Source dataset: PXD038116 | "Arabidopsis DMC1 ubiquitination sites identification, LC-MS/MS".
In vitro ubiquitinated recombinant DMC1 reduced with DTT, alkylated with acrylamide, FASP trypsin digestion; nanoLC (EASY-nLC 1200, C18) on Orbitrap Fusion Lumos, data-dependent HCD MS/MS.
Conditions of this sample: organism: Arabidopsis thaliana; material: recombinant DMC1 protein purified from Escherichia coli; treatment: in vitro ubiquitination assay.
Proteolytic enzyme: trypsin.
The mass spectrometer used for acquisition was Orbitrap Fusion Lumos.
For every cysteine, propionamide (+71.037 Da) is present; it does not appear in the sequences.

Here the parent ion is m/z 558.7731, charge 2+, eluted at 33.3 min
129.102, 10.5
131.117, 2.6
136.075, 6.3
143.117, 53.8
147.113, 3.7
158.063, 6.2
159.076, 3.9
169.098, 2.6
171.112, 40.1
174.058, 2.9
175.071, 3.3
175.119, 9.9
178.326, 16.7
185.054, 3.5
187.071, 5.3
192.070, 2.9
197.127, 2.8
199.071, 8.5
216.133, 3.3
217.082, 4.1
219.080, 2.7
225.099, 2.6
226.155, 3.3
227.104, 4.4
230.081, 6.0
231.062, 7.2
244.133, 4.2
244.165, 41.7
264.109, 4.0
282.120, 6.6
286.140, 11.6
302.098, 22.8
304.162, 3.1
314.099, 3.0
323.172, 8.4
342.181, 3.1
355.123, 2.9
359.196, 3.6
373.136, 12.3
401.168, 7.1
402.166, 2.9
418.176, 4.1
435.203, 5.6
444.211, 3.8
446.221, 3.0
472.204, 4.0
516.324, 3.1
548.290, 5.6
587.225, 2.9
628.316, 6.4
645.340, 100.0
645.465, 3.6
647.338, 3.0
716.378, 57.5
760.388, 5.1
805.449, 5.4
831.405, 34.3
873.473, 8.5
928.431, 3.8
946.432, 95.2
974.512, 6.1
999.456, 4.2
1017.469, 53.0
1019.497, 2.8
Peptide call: VADDAPLMER
Confidence: confident, 99%
Could also be: none
Modified residues: none; Chemical formula: C46H77N13O17S; Monoisotopic mass: 1115.5281 Da; Cleavages seen: 9 of 9; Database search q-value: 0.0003; Observed mass: 1115.532 Da; Order not shown by the fragments: none
Annotation:
mz,ion
175.119,y1
304.162,y2
435.203,y3
548.290,y4
645.340,y5
323.172,y5^2
716.378,y6
831.405,y7
946.432,y8
1017.469,y9
171.112,b2
286.140,b3
401.168,b4
472.204,b5
418.176,y3-NH3
628.316,y5-NH3
999.456,y9-H2O
143.117,a2
444.211,a5
159.076,internal-AD-CO
169.098,internal-AP
187.071,internal-AD
231.062,internal-DD
302.098,internal-ADD
373.136,internal-ADDA